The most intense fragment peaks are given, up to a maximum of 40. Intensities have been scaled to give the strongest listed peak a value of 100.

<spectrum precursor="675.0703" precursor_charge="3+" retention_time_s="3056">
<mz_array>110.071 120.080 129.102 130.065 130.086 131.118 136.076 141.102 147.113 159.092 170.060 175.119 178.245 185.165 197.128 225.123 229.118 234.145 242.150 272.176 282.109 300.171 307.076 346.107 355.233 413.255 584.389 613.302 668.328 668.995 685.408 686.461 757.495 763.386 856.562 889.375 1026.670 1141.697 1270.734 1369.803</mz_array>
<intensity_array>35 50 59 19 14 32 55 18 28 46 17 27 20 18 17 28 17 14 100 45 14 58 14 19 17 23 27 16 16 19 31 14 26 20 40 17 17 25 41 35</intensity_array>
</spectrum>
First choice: LQIWIVEDGIVAK[+57.0215]QLLK (confidence 70%); else other (confidence 30%)
Measured neutral mass: 2022.189 Da
Assigned peaks: 129.102 -> y1-H2O | 130.086 -> y1-NH3 | 147.113 -> y1 | 159.092 -> imm W | 225.123 -> b2-NH3 | 229.118 -> int VE | 242.150 -> b2 | 272.176 -> int IW-CO | 300.171 -> int IW | 355.233 -> b3 | 413.255 -> int IWI | 685.408 -> y12++ | 686.461 -> y5 | 757.495 -> y6 | 856.562 -> y7 | 1026.670 -> y9 | 1141.697 -> y10 | 1270.734 -> y11 | 1369.803 -> y12

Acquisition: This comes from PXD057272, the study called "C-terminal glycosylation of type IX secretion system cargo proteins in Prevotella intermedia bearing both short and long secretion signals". The origin of the sample is Prevotella intermedia ATCC 25611 = DSM 20706. Conditions of this sample: strain: ATCC 25611; medium: brain-heart infusion and tryptic soy broth with hemin, vitamin K and cysteine; time: 24 h growth. The protein sample was treated with trypsin for digestion. Instrument: Orbitrap Fusion Lumos.